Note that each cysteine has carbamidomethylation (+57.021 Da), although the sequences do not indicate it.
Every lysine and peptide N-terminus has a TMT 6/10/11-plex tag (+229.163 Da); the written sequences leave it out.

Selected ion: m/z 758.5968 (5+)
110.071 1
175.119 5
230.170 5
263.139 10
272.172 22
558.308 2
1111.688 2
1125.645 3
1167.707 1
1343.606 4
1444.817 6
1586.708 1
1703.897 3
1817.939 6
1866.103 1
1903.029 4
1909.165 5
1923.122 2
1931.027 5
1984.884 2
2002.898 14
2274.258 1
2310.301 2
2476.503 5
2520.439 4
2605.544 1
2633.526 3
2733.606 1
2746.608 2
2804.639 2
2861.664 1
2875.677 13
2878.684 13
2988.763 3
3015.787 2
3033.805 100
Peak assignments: tag ion 230.170, y(2) 263.139, b(9) 1444.817, b(12) 1703.897, b(13) 1817.939, a(14) 1903.029, b(14) 1931.027
Peptide call: SKVVGDREN(deam)GSDNLPSSAGSGDKPLSDPAPF
Posterior probability: 55%
Next best: none close

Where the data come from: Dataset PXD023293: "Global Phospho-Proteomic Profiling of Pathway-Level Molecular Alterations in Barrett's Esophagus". This sample is of Homo sapiens origin. Sample conditions: material: esophageal biopsy; multiplexed: Barrett's esophagus, paired adjacent normal and non-Barrett's control biopsies. Digestion was done with trypsin. Measured on Q Exactive HF-X. Fragment m/z values are singly charged equivalents where a charge could be assigned, and as recorded otherwise.